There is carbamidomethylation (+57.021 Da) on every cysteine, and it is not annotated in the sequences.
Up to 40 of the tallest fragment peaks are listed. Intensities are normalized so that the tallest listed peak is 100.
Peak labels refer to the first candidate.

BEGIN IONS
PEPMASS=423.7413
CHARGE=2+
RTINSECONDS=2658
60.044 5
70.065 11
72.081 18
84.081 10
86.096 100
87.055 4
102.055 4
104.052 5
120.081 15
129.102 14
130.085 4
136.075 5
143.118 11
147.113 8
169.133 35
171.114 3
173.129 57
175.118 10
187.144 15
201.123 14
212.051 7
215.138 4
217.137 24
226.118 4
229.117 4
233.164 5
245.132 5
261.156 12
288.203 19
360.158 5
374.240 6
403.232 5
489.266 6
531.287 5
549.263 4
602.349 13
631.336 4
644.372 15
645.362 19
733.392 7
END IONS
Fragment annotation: 147.11 y1, 261.16 y2, 374.24 y3, 489.27 y4, 602.35 y5, 733.39 y6, 245.13 b2, 129.10 y1-H2O, 130.09 y1-NH3, 217.14 a2, 360.16 MLD internal, 84.08 immonium K-NH3, 86.10 immonium L/I, 87.06 immonium N, 104.05 immonium M
Call: LMLDLNK
How sure: very strong, 99%
Other contenders: none found
Formula: C37H67N9O11S
Calculated mass: 845.4681 Da
Error: -0.0 ppm
Explained intensity: 43%
Backbone bonds with an ion: 6 of 6
Protein: Trifunctional enzyme subunit beta, mitochondrial (HADHB, P55084)
Residues: 182-188
Neutral mass: 845.468 Da
Order taken from the database: none

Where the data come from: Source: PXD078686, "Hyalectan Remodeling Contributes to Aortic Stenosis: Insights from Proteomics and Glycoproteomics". The sample under study is from Homo sapiens. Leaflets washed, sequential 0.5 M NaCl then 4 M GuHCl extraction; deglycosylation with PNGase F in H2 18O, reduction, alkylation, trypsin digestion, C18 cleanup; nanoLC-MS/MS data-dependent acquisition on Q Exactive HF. Protein cleavage by trypsin. Precursors were fragmented using HCD; instrument: Q Exactive HF.